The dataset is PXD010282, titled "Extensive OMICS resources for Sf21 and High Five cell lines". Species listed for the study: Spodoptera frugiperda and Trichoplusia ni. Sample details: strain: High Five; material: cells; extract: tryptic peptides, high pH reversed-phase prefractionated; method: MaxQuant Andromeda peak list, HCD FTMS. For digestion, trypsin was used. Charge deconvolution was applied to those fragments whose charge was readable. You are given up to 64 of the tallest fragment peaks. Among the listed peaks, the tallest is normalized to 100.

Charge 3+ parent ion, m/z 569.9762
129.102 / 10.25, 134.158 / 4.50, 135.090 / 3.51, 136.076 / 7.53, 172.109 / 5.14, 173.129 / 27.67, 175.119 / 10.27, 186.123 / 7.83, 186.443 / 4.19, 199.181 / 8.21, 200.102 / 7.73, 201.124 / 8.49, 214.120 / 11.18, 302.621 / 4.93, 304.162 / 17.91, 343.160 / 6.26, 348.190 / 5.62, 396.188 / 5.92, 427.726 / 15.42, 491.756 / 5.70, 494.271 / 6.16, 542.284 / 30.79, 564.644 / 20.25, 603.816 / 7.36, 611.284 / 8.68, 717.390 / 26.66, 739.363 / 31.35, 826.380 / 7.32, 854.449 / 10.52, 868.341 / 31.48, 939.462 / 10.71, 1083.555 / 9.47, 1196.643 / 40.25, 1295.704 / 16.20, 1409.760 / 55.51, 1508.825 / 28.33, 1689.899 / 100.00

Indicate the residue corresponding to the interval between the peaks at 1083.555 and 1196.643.
The spacing comes out at 113.088. That corresponds to leucine or isoleucine (L/I), residue mass 113.084.

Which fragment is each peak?
y1+ 175.119; y2+ 304.162; y6+ 717.390; y7+ 854.449; y7++ 427.726; y8++ 491.756; y9+ 1083.555; y9++ 542.284; y10+ 1196.643; y11+ 1295.704; y12+ 1409.760; y13+ 1508.825; b2+ 200.102; b4-NH3+ 396.188; b5-H2O+ 494.271; a2+ 172.109; int(VN-CO) 186.123; int(VN) 214.120

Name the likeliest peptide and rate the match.
1. QAVNVLTQHGVKEER [99%]

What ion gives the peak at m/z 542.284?
The m/z 542.284 peak is y9++, meaning the last 9 residues (TQHGVKEER), charge 2+.